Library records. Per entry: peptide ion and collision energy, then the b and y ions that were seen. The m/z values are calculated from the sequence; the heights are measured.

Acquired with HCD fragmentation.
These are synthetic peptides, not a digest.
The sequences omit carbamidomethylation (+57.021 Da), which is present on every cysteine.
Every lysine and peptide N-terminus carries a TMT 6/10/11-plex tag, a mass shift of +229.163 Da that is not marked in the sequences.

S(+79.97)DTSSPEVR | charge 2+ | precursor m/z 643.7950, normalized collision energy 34
```
175.119:61 y1
274.187:100 y2
397.169:13 b1
500.283:17 y4
512.195:23 b2
587.315:11 y5
674.347:11 y6
775.394:40 y7
787.307:6 b5
890.421:11 y8
1013.403:26 b7
1112.471:4 b8
```

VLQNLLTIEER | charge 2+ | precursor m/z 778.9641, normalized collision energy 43
```
175.119:88 y1
304.162:84 y2
329.239:100 b1
433.204:10 y3
442.323:45 b2
546.288:9 y4
570.381:42 b3
647.336:13 y5
684.424:86 b4
760.420:13 y6
797.508:47 b5
873.504:8 y7
910.592:18 b6
987.547:14 y8
1011.640:10 b7
1115.605:13 y9
1228.690:26 y10
1253.767:2 b9
1382.809:6 b10
```

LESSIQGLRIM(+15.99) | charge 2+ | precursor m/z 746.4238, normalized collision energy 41
```
166.053:21 y1
279.137:16 y2
343.254:72 b1
435.238:2 y3
472.297:63 b2
559.329:33 b3
605.344:5 y5
607.359:88 b9++
646.361:100 b4
663.901:9 b10++
759.445:60 b5
887.504:44 b6
944.525:51 b7
1020.551:5 y9
1057.609:21 b8
```

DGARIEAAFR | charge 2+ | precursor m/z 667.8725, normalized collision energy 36
```
175.119:44 y1
322.187:2 y2
345.197:10 b1
393.224:3 y3
436.245:4 b6++
464.262:18 y4
467.267:1 y8++
471.764:3 b7++
495.778:100 y9++
507.283:5 b8++
580.817:8 b9++
593.304:6 y5
629.357:6 b4
706.388:13 y6
871.484:7 b6
942.521:3 b7
990.548:6 y9
1013.558:6 b8
1160.626:28 b9
```

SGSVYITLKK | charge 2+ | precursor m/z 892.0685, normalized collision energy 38
```
317.202:38 b1
374.224:18 b2
376.276:100 y1
461.256:52 b3
560.324:57 b4
612.410:14 y6++
704.434:21 b9++
723.387:47 b5
733.534:36 y2
733.971:15 y9++
836.472:44 b6
846.618:21 y3
937.519:20 b7
947.665:48 y4
1050.603:13 b8
1060.749:33 y5
1223.813:26 y6
1466.935:13 y9
```

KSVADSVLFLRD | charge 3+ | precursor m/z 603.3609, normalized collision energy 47
```
290.146:5 y2
294.218:15 b1++
337.734:19 b2++
387.268:7 b3++
403.230:6 y3
422.786:6 b4++
480.300:100 b5++
523.816:70 b6++
550.298:6 y4
573.350:20 b7++
587.428:9 b1
629.892:7 b8++
663.382:8 y5
849.483:27 y7
959.593:5 b5
964.510:5 y8
1035.547:4 y9
1046.625:6 b6
1221.647:5 y11
```